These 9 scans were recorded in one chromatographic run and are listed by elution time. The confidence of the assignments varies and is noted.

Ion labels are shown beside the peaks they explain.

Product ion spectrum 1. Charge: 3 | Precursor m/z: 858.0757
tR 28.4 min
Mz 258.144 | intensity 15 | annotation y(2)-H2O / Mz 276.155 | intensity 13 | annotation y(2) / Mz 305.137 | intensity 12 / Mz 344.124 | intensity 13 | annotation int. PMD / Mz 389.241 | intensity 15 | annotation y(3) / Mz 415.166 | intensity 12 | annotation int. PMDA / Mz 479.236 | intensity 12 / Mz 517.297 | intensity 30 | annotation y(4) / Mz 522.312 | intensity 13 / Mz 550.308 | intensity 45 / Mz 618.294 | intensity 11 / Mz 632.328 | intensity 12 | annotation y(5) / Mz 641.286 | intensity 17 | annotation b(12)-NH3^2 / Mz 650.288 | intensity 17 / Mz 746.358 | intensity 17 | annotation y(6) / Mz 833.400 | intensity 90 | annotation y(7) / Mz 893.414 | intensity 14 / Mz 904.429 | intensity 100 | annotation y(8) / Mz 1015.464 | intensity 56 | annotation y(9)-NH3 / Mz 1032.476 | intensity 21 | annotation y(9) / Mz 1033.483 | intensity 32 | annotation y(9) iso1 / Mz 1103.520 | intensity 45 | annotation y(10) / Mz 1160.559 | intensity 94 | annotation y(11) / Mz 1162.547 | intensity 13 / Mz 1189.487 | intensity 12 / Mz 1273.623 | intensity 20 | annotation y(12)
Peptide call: IKQ[+0.9840]GHPMDASTMIGAQASNDQLEK isolated at M+1
Confidence in the match: weak
Runners-up: IKQGHPMDASTMIGAQASNDQLEK isolated at M+2, very weak
The extra dalton could be deamidation or an isotope peak.

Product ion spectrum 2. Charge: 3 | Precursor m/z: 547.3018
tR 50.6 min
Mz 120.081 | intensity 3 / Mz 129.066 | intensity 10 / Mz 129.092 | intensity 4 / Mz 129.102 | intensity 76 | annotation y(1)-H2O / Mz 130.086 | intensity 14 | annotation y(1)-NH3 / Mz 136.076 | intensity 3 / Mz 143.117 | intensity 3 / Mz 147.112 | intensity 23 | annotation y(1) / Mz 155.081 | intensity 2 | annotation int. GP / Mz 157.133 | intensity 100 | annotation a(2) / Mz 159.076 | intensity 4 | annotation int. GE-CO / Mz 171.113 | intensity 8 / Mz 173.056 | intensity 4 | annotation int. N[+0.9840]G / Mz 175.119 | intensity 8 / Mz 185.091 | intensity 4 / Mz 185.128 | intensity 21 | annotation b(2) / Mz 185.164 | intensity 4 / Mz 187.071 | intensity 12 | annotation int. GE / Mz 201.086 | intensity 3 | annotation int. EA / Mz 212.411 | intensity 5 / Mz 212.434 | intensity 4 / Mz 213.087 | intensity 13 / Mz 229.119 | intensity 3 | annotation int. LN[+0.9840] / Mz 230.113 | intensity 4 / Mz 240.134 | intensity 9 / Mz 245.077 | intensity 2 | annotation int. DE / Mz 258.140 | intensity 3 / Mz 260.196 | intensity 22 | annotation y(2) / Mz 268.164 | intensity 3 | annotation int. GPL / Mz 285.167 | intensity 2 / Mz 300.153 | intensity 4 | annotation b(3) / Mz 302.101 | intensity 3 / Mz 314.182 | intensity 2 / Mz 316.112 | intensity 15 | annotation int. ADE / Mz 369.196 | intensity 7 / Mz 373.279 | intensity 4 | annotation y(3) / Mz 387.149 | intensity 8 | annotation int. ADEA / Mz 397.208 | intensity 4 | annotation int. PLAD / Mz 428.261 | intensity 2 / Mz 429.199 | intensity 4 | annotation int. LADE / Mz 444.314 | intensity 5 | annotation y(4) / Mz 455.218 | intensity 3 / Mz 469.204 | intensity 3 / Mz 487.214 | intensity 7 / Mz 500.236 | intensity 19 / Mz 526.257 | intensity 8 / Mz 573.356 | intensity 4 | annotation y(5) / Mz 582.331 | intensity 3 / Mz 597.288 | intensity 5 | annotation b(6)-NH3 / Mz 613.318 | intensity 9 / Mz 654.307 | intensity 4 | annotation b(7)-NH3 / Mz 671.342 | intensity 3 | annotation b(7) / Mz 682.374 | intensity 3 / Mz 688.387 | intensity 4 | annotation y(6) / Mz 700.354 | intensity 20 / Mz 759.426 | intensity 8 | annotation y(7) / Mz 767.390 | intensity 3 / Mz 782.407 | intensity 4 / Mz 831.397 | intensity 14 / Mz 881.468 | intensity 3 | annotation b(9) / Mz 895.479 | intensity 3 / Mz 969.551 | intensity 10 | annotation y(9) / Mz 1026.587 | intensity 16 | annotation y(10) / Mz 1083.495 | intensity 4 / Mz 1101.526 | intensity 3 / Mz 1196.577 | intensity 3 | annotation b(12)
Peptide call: ALN[+0.9840]GEKGPLADEAIIK
Confidence in the match: very strong

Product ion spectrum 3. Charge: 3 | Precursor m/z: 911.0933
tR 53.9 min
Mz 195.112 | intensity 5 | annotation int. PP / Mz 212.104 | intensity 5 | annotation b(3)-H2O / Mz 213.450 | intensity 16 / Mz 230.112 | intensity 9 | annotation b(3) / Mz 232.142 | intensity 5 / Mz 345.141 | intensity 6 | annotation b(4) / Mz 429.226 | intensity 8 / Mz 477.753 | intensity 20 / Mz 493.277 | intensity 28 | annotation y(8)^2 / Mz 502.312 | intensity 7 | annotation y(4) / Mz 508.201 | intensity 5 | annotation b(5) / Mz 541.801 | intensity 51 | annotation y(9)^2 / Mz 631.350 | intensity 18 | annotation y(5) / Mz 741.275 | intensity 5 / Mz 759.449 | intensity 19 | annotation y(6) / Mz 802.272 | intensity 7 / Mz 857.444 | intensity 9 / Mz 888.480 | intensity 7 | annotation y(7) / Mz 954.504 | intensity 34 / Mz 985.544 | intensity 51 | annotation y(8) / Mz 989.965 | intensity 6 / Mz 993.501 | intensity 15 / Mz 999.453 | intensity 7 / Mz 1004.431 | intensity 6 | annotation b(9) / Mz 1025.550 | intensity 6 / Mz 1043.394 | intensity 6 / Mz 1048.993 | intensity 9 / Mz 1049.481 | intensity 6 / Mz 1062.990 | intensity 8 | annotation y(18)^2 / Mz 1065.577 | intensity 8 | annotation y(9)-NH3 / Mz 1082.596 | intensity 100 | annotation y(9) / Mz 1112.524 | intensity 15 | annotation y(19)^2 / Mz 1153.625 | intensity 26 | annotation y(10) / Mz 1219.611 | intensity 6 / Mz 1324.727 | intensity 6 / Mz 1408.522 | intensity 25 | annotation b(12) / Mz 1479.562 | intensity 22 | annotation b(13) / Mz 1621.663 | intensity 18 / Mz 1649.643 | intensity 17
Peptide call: SAADYVFLDC[+57.0215]EDAVAPPEKEQARK, carrying a sodium ion in place of a proton (+21.982 Da) at an undetermined site
Confidence in the match: strong

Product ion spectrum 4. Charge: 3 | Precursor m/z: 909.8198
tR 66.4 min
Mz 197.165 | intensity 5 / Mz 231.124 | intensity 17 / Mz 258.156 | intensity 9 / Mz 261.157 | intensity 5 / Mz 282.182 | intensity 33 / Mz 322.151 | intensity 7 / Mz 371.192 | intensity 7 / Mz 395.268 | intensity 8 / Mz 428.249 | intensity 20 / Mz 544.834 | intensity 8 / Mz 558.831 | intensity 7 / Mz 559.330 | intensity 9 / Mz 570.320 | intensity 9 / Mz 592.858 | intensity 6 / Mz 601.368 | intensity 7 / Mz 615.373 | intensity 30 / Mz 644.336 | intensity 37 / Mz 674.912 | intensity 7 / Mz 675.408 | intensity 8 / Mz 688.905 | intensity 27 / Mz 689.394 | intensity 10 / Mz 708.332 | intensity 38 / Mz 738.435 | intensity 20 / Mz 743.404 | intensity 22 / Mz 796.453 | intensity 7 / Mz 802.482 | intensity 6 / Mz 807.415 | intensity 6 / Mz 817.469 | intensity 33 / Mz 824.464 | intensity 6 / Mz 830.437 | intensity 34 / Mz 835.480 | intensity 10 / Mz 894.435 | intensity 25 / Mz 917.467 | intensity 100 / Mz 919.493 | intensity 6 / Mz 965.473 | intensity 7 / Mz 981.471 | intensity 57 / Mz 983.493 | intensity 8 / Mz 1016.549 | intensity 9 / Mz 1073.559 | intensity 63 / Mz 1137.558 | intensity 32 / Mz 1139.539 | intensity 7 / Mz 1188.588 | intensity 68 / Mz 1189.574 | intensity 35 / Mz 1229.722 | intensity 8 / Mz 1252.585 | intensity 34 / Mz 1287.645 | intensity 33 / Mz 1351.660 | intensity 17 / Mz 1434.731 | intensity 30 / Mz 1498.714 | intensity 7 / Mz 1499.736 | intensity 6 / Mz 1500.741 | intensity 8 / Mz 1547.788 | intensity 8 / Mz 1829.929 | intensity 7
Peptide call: no confident match

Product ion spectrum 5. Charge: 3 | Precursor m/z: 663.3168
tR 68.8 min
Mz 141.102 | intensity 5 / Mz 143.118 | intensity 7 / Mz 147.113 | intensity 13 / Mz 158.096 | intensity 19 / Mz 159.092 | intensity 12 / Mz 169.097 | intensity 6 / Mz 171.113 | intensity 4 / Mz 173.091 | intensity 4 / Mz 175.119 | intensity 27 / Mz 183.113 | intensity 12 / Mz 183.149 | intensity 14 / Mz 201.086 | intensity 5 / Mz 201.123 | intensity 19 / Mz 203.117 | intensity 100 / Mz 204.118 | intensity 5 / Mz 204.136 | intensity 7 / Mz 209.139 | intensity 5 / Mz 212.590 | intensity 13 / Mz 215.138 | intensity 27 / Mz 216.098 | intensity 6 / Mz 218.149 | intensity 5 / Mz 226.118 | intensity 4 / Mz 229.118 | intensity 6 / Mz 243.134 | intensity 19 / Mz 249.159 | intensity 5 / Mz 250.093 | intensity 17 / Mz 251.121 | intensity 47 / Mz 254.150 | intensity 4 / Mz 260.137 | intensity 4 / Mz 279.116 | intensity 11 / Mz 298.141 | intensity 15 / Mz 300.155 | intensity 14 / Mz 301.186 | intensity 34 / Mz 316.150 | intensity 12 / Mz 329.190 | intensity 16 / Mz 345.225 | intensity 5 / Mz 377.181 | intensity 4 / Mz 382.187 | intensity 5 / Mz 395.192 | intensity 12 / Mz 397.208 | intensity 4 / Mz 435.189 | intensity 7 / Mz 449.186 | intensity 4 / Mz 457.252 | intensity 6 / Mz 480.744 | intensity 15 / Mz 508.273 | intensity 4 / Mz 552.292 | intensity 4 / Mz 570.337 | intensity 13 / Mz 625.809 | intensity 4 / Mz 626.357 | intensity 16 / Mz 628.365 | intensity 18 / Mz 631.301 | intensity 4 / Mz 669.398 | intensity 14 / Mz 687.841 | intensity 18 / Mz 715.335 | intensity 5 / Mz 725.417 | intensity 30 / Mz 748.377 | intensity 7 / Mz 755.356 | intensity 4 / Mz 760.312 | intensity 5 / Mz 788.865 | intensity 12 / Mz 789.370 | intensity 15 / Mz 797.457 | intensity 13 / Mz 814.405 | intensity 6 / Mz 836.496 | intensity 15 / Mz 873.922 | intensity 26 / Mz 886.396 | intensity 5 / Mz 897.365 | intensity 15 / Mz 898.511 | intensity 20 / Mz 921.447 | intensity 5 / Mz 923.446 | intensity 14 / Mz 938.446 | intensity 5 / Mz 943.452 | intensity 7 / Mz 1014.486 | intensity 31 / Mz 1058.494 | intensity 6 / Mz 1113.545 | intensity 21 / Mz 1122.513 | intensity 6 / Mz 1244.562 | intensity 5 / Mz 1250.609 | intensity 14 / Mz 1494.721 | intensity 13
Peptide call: no peptide assigned

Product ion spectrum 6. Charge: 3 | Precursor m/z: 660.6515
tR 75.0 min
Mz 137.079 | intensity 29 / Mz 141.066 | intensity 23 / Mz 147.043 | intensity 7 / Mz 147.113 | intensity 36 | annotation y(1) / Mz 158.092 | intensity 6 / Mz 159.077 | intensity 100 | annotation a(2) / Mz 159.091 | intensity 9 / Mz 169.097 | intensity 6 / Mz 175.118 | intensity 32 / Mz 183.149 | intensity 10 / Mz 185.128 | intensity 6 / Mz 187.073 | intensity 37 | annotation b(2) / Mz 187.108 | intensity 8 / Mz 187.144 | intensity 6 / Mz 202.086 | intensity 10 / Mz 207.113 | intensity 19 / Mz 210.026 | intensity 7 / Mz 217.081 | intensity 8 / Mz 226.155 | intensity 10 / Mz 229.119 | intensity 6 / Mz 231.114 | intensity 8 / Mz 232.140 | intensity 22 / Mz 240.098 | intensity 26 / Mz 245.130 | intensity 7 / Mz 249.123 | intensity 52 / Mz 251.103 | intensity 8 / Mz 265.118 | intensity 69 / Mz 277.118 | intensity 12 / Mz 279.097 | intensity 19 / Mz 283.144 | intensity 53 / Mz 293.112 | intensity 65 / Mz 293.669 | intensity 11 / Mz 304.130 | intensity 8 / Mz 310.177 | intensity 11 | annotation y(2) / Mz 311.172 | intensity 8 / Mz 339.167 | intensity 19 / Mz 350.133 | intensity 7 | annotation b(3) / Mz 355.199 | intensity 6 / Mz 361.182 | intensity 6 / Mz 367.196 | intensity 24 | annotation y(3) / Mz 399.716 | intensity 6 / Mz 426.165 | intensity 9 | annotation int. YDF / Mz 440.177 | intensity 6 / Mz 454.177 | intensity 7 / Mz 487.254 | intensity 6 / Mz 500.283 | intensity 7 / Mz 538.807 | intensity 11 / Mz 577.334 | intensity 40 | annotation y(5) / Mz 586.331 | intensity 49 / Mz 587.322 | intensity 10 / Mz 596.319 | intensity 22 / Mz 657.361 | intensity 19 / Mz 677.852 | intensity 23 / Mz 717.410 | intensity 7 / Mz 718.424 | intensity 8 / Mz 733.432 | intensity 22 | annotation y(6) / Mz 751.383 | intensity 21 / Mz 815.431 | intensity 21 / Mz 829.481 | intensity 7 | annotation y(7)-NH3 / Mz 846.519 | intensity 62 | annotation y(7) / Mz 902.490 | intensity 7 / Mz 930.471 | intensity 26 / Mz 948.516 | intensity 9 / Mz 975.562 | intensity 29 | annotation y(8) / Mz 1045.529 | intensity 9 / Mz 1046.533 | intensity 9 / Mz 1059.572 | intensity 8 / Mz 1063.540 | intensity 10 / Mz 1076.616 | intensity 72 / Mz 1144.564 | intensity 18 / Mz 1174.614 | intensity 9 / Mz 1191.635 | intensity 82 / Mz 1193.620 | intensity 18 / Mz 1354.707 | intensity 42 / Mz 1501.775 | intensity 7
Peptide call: DAYDFYDNELRPLGYK isolated at M+1
Confidence in the match: strong

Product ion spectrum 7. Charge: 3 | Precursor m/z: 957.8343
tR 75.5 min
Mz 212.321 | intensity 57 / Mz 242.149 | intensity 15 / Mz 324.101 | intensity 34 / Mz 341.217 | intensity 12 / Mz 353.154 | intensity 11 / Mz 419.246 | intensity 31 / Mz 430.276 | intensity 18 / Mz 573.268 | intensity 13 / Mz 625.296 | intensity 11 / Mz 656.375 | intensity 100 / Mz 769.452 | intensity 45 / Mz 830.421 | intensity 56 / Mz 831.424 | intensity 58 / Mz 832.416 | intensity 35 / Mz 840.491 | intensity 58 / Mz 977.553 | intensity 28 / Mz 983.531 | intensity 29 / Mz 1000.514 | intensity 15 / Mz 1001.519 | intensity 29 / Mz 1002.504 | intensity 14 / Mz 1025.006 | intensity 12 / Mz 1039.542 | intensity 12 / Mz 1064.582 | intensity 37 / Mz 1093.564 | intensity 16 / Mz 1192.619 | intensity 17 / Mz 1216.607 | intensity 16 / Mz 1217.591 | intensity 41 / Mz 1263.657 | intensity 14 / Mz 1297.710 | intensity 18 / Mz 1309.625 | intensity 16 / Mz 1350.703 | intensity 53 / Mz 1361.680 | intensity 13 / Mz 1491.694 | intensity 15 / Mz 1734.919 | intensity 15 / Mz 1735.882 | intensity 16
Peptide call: not identified

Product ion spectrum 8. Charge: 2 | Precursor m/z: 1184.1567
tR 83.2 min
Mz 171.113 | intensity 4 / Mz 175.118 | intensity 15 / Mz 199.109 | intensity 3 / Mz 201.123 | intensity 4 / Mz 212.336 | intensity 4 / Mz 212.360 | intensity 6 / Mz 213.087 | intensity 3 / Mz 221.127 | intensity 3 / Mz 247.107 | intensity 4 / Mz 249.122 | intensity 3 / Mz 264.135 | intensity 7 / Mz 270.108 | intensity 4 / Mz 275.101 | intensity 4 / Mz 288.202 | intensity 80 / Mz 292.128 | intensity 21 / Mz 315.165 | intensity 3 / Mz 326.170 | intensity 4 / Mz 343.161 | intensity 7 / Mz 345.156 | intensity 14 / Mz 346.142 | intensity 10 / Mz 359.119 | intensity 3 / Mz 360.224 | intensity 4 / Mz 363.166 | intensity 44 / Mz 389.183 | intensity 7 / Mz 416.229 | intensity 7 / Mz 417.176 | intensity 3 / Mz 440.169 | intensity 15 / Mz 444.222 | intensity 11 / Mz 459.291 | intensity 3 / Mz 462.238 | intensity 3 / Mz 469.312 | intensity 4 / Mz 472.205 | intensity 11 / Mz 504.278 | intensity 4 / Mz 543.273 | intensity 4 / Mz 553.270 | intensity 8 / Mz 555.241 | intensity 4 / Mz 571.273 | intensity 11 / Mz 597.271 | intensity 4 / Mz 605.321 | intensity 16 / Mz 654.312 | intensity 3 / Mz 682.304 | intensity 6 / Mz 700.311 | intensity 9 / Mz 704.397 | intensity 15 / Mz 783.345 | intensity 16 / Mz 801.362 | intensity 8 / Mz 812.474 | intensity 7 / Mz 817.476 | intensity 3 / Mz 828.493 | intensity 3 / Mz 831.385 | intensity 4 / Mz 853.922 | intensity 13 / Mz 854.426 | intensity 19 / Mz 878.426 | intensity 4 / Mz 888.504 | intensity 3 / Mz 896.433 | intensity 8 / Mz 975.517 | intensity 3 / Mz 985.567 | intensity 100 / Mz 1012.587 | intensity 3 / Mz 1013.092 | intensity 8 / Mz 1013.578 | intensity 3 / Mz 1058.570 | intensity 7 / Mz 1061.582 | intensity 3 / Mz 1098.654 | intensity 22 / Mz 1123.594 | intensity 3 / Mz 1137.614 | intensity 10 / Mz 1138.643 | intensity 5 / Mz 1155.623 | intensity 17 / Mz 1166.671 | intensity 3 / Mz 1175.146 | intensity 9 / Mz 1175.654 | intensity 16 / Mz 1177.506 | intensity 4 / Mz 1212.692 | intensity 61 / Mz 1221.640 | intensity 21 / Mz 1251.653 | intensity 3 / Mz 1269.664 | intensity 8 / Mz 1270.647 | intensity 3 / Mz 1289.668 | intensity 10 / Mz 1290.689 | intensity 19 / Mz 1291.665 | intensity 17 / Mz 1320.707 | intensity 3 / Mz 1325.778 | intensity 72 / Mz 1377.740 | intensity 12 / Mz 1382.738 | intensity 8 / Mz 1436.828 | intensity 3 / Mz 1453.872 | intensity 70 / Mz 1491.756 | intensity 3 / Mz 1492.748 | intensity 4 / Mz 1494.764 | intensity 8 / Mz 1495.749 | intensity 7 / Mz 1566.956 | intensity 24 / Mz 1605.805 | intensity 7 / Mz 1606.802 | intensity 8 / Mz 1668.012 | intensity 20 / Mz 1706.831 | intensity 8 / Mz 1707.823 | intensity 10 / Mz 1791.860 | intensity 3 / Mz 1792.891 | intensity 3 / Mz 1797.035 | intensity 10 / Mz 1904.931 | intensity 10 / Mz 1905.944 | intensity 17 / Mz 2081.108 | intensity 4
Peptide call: not identified

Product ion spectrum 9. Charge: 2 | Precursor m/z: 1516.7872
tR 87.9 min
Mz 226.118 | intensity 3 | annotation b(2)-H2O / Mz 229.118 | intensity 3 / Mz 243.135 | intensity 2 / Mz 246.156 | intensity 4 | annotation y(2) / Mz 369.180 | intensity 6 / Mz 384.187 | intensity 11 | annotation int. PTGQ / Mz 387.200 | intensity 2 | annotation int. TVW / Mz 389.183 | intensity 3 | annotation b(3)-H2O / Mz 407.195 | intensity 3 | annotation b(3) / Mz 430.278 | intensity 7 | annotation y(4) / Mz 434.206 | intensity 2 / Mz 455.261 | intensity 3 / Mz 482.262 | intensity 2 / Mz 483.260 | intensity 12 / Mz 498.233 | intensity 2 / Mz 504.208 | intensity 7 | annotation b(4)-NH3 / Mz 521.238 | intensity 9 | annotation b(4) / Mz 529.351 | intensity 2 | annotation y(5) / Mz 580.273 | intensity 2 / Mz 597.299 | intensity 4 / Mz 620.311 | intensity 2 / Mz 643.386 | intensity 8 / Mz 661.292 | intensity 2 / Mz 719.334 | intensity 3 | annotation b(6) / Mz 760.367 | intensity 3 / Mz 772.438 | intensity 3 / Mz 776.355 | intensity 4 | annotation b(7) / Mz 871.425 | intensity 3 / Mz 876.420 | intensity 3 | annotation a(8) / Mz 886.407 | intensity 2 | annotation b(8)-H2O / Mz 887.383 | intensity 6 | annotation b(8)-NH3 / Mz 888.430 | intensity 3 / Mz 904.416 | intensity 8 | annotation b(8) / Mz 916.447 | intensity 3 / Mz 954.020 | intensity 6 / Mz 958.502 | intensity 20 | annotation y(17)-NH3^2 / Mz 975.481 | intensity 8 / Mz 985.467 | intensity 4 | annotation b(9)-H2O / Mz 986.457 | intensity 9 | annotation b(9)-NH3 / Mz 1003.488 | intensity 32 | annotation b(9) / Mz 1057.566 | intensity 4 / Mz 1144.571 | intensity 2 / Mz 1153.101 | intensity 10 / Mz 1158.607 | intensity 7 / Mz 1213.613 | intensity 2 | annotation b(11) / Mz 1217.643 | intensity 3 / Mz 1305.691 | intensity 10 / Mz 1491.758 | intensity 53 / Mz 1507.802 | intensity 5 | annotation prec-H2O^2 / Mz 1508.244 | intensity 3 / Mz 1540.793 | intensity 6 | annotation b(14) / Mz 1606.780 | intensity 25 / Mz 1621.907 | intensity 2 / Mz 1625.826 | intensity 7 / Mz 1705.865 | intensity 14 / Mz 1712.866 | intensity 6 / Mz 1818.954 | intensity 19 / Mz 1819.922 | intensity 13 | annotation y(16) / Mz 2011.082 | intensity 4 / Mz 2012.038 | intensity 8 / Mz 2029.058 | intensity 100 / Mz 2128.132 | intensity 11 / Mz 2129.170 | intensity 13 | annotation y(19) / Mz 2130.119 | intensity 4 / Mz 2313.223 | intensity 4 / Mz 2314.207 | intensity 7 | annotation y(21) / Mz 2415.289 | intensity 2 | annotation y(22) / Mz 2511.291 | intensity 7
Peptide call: DKYNPTGQVPILVDGE[+14.0157]FTVWE[+14.0157]SVAIAR
Confidence in the match: very weak

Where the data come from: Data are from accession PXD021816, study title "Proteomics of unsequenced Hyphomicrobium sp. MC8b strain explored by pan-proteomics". The sample material stems from Hyphomicrobium sp. MC8b. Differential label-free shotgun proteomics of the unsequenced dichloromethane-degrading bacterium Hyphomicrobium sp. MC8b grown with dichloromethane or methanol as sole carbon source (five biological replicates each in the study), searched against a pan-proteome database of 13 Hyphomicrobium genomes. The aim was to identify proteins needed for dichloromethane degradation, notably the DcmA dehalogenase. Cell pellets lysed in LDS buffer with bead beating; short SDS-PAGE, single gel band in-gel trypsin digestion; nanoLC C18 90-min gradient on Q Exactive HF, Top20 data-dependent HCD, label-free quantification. Proteins were digested with trypsin. The instrument was Q Exactive HF.